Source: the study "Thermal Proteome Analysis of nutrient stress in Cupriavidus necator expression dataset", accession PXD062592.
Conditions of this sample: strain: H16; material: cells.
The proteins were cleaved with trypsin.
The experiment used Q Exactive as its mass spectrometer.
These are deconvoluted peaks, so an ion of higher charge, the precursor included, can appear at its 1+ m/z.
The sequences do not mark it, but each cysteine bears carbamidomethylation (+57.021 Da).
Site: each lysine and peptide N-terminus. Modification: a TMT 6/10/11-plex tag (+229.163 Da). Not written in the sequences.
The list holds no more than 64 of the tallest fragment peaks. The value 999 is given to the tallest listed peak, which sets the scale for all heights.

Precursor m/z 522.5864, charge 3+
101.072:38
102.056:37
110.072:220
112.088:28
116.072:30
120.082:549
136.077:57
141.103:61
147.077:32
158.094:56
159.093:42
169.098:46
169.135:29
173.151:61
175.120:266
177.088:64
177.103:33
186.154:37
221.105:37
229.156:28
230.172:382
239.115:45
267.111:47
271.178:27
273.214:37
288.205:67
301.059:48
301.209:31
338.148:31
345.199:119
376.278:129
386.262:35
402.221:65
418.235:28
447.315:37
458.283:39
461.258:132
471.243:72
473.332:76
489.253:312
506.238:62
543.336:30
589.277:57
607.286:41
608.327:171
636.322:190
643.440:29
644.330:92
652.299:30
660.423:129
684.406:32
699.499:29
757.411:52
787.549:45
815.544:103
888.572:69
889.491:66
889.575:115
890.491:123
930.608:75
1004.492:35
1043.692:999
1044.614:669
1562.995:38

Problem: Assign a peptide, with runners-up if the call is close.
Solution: DGSFPAAEHTFSA (prob. 99%)

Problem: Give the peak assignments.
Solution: 102.056 immonium E, 110.072 immonium H, 120.082 immonium F, 177.088 y_2, 230.172 cleaved tag, 338.148 AEH internal, 345.199 b_1, 402.221 b_2, 461.258 a_3, 471.243 b_3-H2O, 489.253 b_3, 506.238 PAAEH internal, 607.286 PAAEHT internal, 608.327 a_4, 636.322 b_4, 1004.492 b_8

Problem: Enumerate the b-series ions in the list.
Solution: b1, b2, b3, b4 and b8.